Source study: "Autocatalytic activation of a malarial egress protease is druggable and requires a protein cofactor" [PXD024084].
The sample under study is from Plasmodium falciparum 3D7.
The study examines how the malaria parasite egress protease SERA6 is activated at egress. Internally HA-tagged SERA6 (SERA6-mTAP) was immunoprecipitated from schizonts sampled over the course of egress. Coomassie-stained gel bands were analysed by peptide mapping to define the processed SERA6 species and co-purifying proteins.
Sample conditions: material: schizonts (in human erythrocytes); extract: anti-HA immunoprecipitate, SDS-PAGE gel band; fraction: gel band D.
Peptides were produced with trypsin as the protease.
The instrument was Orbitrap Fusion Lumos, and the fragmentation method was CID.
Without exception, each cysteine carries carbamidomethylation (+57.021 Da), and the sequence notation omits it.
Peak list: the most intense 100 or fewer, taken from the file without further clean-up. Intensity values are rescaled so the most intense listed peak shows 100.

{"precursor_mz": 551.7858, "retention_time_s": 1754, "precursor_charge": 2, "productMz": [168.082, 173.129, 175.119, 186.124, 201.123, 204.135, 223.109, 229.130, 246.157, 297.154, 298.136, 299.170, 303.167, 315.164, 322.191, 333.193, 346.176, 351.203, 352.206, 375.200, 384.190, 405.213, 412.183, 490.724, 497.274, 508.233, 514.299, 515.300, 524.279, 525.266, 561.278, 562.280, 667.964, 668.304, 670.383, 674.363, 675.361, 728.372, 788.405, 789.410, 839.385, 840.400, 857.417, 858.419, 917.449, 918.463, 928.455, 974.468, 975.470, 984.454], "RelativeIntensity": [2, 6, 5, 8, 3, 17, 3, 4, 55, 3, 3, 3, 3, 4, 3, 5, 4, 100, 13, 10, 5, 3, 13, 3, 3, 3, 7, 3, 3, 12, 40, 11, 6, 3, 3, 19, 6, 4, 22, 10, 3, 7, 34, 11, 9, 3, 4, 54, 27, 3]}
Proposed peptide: KGENIWEAR [high, 99%]
Chemical formula: C48H75N15O15
Calculated mass: 1101.5567 Da
Precursor error: +0.3 ppm
Matched intensity: 63%
Bonds covered: 8 of 8
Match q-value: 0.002
From protein: RNA-binding protein, putative (PF3D7_1110400, Q8IIQ7)
Residues: 1061-1069
Organism: Plasmodium falciparum
Neutral mass: 1101.557 Da
Assignments: 175.119 -> y1, 186.124 -> b2, 229.130 -> y2-NH3, 246.157 -> y2, 297.154 -> b3-H2O, 315.164 -> b3, 375.200 -> y3, 412.183 -> b4-NH3, 524.279 -> b5-H2O, 525.266 -> b5-NH3, 561.278 -> y4, 562.280 -> y4 13C, 674.363 -> y5, 675.361 -> y5 13C, 728.372 -> b6, 788.405 -> y6, 789.410 -> y6 13C, 857.417 -> b7, 858.419 -> b7 13C, 917.449 -> y7, 928.455 -> b8, 974.468 -> y8, 975.470 -> y8 13C